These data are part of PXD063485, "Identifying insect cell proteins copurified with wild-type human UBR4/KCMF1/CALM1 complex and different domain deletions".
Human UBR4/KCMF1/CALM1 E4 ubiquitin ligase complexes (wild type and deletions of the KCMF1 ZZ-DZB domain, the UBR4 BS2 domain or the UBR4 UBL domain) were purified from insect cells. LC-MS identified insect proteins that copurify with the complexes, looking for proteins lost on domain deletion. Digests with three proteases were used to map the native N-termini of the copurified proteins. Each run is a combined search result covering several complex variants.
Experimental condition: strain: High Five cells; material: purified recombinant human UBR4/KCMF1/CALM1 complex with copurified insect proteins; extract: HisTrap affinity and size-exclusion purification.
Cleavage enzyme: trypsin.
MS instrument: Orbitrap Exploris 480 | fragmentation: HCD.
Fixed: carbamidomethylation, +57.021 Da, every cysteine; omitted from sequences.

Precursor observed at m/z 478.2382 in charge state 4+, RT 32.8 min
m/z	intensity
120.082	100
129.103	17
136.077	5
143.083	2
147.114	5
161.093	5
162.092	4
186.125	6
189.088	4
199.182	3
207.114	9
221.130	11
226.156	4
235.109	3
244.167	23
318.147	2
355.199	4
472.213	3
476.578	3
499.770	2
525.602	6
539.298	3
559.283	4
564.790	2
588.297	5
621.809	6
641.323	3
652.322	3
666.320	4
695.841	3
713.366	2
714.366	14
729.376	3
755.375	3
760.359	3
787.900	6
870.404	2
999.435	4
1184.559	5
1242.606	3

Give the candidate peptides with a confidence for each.
1. FSTFGKDESPLRGDEPK (prob. 99%)

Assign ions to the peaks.
120.082 = imm. F | 129.103 = y1-18 | 147.114 = y1 | 161.093 = ST-28 internal | 186.125 = GK internal | 189.088 = ST internal | 207.114 = a2 | 226.156 = y2-18 | 235.109 = b2 | 244.167 = y2 | 318.147 = b3-18 | 355.199 = y3-18 | 476.578 = y13^3 | 499.770 = y9^2 | 525.602 = y14^3 | 539.298 = PLRGD internal | 559.283 = y15^3 | 588.297 = y16^3 | 621.809 = y11^2 | 714.366 = y13^2 | 787.900 = y14^2 | 1242.606 = y11

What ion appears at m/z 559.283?
m/z 559.283 corresponds to y15^3, i.e. the last 15 residues (TFGKDESPLRGDEPK), charge 3+.